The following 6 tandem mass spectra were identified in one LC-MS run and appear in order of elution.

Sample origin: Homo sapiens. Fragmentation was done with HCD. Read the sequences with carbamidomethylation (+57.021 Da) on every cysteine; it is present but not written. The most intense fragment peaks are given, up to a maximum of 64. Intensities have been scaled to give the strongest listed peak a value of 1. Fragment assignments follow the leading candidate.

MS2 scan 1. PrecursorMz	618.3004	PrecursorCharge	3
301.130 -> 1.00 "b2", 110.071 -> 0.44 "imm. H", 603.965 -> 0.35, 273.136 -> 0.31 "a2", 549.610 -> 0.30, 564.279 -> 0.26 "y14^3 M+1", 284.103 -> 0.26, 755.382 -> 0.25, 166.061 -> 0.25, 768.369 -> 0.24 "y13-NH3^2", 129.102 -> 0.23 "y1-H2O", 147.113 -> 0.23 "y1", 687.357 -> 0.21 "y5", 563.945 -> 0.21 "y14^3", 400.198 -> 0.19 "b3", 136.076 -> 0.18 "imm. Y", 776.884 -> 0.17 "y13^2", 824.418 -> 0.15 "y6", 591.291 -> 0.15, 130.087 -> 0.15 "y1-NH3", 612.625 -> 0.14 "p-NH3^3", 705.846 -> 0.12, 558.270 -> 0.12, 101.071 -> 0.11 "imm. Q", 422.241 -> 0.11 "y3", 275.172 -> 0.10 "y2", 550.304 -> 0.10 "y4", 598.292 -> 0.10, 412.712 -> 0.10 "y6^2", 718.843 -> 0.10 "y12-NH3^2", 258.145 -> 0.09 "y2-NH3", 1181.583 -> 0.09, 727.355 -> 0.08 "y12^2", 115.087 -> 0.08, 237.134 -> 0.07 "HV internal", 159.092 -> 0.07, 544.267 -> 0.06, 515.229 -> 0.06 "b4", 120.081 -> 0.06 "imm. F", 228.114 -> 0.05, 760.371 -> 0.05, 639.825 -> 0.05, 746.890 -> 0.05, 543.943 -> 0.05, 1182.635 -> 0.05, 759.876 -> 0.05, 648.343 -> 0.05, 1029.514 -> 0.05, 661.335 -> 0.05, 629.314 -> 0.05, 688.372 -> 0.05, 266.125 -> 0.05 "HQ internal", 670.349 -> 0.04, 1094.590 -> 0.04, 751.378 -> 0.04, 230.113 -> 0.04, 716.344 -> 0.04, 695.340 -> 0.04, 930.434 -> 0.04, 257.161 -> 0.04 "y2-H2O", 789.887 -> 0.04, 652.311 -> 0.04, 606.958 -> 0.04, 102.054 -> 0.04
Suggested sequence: YHVDRSGN(deam)VHHQFQK
Confidence: 0.85
Competing matches: YHVDR(cit)SGNVHHQFQK (0.10)
The site of the modification is ambiguous.
Explained intensity: 62% | Cleavages seen: 10 of 14

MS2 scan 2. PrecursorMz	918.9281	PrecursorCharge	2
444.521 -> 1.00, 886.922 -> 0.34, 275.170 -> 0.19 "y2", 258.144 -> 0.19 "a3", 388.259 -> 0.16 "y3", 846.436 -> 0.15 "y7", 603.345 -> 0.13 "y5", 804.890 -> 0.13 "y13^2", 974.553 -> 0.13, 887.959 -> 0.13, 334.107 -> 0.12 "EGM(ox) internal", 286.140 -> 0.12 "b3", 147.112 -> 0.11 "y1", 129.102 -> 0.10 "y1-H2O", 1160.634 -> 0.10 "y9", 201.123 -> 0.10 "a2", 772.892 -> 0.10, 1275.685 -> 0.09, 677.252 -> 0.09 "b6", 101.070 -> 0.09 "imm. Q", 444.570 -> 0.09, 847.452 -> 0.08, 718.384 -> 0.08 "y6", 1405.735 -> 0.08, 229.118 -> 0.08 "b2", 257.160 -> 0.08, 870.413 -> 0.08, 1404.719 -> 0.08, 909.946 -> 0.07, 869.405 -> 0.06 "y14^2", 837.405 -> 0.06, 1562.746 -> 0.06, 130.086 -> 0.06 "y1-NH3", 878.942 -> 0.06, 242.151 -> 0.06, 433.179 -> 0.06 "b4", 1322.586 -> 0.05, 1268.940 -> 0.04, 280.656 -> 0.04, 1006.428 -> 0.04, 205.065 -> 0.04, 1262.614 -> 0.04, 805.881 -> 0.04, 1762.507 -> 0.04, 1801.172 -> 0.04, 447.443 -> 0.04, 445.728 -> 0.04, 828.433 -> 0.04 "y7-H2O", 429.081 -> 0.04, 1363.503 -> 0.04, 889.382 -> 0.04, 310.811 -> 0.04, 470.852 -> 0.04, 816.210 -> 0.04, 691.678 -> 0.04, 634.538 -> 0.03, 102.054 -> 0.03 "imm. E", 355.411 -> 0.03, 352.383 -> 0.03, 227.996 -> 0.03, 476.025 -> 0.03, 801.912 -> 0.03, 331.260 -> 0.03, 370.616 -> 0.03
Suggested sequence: VEGM(ox)EDWKQDSQLQK
Confidence: 0.99
Explained intensity: 38% | Cleavages seen: 11 of 14

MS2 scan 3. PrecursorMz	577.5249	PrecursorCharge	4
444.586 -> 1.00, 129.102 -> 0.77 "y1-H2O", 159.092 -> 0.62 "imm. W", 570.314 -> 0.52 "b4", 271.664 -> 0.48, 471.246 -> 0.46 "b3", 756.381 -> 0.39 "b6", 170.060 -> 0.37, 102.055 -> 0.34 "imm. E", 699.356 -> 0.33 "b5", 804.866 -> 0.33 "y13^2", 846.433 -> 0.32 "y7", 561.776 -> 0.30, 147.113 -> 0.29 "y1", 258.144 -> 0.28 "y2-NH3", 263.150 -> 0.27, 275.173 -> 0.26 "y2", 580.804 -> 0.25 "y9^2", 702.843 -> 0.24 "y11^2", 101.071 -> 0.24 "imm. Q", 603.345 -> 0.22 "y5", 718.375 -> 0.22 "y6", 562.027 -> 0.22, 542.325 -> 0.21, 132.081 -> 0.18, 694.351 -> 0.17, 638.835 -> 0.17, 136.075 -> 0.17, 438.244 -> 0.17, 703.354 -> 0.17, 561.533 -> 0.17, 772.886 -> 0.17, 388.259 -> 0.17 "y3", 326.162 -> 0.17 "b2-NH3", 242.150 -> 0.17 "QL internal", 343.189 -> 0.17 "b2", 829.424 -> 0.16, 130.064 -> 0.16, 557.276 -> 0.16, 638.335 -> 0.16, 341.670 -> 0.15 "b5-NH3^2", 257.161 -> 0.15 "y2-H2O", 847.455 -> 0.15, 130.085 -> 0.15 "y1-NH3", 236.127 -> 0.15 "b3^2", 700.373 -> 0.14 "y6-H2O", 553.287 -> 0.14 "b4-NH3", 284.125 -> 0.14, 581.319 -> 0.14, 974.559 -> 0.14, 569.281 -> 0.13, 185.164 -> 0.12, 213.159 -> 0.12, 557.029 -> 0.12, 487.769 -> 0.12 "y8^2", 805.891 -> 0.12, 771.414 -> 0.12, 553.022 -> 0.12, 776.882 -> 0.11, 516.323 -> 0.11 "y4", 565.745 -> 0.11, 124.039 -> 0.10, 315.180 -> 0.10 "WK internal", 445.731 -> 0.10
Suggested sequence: WRQVEGM(ox)EDWKQDSQLQK
Confidence: 0.99
Explained intensity: 54% | Cleavages seen: 15 of 17

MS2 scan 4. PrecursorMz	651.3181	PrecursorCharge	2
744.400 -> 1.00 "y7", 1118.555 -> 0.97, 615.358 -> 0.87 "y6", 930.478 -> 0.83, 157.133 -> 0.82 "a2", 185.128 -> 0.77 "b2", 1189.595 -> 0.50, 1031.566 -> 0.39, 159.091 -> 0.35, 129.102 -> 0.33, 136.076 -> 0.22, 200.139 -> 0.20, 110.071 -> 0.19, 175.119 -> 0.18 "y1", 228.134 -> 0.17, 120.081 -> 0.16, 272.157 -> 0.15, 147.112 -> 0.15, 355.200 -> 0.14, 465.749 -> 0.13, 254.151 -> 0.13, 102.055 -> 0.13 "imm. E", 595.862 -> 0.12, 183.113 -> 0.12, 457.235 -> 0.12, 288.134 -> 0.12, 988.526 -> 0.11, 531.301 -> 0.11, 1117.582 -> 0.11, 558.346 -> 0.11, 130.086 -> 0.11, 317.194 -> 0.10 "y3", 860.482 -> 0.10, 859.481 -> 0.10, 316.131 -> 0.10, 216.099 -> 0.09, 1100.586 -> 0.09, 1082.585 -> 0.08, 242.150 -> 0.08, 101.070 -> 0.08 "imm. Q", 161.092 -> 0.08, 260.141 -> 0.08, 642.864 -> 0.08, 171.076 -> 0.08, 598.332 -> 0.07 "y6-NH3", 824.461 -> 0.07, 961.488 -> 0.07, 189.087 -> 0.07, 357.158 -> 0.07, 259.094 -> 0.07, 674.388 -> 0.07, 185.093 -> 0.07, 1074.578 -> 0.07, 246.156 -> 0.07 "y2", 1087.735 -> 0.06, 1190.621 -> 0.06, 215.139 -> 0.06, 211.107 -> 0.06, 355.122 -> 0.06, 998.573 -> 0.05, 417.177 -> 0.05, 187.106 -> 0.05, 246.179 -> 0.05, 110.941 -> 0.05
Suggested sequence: AIEEDQ(deam)AVQAAR
Confidence: 0.98
Explained intensity: 34% | Cleavages seen: 6 of 11

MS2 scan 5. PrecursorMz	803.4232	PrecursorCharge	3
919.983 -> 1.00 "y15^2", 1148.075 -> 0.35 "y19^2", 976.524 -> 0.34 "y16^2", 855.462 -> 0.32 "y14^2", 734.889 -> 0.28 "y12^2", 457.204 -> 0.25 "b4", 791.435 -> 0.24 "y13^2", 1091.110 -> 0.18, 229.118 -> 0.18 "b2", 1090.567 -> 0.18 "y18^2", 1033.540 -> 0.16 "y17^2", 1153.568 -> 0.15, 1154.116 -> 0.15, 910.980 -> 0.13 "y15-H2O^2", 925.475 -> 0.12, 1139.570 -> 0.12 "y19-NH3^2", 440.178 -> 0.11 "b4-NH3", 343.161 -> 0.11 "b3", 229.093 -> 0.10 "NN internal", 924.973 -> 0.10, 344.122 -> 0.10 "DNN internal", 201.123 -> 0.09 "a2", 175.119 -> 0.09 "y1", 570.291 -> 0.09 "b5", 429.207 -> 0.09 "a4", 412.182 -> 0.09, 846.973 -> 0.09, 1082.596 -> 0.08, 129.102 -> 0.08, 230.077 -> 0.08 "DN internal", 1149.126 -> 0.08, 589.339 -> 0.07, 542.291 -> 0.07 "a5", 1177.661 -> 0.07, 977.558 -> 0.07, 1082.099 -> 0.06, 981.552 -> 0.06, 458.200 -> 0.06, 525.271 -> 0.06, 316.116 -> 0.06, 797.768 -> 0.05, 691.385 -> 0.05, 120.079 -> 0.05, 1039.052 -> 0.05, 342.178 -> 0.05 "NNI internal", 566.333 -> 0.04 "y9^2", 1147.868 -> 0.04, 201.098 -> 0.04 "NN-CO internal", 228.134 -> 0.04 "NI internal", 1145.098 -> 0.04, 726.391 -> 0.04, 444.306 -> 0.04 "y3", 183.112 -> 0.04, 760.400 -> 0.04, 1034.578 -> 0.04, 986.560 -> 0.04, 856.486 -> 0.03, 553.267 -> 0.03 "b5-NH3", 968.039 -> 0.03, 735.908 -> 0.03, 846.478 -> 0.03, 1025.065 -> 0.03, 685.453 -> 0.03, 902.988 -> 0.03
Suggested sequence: IDNNIEQISSYKSEITELRR
Confidence: 0.99
Explained intensity: 67% | Cleavages seen: 11 of 19

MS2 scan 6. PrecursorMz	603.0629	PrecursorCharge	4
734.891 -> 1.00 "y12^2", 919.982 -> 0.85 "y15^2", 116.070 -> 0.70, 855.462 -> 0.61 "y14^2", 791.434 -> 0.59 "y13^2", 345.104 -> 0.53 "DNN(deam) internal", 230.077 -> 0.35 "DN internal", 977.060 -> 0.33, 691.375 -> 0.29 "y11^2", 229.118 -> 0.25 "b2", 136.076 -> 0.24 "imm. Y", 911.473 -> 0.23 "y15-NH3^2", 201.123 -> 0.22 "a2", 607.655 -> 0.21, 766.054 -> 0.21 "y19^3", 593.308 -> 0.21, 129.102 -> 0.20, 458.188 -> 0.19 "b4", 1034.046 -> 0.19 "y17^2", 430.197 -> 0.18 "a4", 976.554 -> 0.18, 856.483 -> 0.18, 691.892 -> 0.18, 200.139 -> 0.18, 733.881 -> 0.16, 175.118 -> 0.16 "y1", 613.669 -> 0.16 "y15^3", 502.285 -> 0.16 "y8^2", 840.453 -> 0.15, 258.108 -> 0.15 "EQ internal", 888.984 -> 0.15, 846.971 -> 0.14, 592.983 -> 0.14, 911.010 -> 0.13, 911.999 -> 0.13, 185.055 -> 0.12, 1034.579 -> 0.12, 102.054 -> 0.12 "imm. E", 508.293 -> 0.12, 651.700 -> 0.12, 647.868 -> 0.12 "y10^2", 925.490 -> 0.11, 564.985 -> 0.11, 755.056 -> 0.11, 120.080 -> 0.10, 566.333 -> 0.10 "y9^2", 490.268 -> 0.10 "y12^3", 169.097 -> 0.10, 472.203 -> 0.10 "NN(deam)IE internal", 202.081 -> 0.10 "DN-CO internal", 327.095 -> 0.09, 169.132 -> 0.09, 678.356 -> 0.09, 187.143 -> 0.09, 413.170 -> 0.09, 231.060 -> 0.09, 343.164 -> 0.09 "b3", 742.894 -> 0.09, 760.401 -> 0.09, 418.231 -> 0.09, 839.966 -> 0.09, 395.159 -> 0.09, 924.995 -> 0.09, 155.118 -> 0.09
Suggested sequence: IDNN(deam)IEQISSYKSEITELRR
Confidence: 0.90
Competing matches: IDN(deam)NIEQISSYKSEITELRR (0.10)
The site of the modification is ambiguous.
Explained intensity: 57% | Cleavages seen: 13 of 19